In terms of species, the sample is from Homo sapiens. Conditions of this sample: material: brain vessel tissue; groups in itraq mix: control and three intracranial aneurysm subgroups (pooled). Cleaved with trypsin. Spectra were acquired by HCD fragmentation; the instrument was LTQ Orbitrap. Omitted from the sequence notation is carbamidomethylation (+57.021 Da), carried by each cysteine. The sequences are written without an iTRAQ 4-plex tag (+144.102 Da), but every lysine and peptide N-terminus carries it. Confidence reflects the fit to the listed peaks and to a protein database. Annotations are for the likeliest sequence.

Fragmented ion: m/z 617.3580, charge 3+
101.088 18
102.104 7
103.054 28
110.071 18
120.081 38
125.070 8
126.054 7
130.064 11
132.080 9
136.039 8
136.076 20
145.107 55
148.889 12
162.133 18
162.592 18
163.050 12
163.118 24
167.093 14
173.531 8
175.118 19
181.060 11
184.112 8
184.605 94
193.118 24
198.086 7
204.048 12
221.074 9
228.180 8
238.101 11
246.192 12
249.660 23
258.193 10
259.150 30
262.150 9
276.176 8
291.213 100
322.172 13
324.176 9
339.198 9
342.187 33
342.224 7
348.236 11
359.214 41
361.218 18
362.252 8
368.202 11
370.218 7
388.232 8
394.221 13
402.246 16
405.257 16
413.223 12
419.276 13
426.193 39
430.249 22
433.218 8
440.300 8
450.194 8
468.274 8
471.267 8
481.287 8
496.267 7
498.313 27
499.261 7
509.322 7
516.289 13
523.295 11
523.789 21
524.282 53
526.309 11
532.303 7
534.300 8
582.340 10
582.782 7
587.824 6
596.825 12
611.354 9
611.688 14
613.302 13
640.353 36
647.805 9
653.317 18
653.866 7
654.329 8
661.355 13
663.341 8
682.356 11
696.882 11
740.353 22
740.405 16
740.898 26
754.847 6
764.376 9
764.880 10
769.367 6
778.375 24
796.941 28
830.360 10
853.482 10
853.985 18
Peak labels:
- 258.19: b1
- 291.21: y1
- 388.23: y2-NH3
- 405.26: y2
- 440.30: b3-H2O
- 468.27: y5²⁺
- 516.29: y3-H2O
- 523.30: y6-H2O²⁺
- 523.79: y6-NH3²⁺
- 532.30: y6²⁺
- 534.30: y3
- 587.82: y7-H2O²⁺
- 596.83: y7²⁺
- 611.35: prec-H2O³⁺
- 611.69: prec-NH3³⁺
- 663.34: y4
- 696.88: y9²⁺
- 740.41: y10²⁺
- 796.94: y11²⁺
Sequences that fit:
1. IISSIEQKEENK | very high
Molecular formula: C72[13C]9H140N19[15N]3O26; Theoretical neutral mass: 1849.0522 Da; Precursor mass error: -0.0 ppm; Bond coverage: 10 of 11; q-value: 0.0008; Protein: 14-3-3 protein epsilon (YWHAE, P62258); Residues: 62-73; Taxon: Homo sapiens; Measured neutral mass: 1849.052 Da; Residues whose order the peaks leave open: S4-I5